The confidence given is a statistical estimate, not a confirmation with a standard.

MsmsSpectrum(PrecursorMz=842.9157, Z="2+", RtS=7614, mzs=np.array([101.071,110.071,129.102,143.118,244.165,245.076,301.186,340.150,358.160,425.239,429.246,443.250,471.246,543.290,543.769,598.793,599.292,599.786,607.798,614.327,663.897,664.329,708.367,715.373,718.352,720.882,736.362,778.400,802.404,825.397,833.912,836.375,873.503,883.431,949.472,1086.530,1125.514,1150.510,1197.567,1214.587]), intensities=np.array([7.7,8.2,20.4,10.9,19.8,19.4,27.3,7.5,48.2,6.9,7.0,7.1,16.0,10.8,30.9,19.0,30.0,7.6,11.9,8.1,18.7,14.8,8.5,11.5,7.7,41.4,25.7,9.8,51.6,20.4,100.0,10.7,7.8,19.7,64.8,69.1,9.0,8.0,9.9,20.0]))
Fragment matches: [(244.165, "y2"), (301.186, "y3"), (429.246, "y4"), (543.290, "y5"), (614.327, "y6"), (715.373, "y7"), (802.404, "y8"), (949.472, "y9"), (1086.530, "y10"), (543.769, "y10²⁺"), (1214.587, "y11"), (607.798, "y11²⁺"), (720.882, "y13²⁺"), (778.400, "y14²⁺"), (245.076, "b2"), (358.160, "b3"), (471.246, "b4"), (736.362, "b6"), (883.431, "b7"), (129.102, "y1-H2O"), (1197.567, "y11-NH3"), (598.793, "y11-H2O²⁺"), (340.150, "b3-H2O"), (718.352, "b6-H2O"), (1125.514, "b10-NH3"), (443.250, "a4"), (708.367, "a6"), (833.912, "p-H2O²⁺"), (101.071, "imm. Q"), (110.071, "imm. H")]
Best candidate: EDLLQHFSTANQGPK, probability 99%
Formula: C73H113N21O25
Theoretical neutral mass: 1683.8216 Da
Precursor mass error: -2.8 ppm
Intensity explained: 84%
Bonds covered: 13 of 14
Organism: Homo sapiens
Precursor neutral mass: 1683.817 Da
Order taken from the database: P14-K15

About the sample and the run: Species: Homo sapiens. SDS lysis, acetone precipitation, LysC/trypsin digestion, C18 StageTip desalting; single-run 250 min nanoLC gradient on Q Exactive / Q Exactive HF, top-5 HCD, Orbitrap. Conditions of this sample: material: cell line; strain: 59M. The protein sample was treated with trypsin for digestion. Note that fragmentation was by HCD.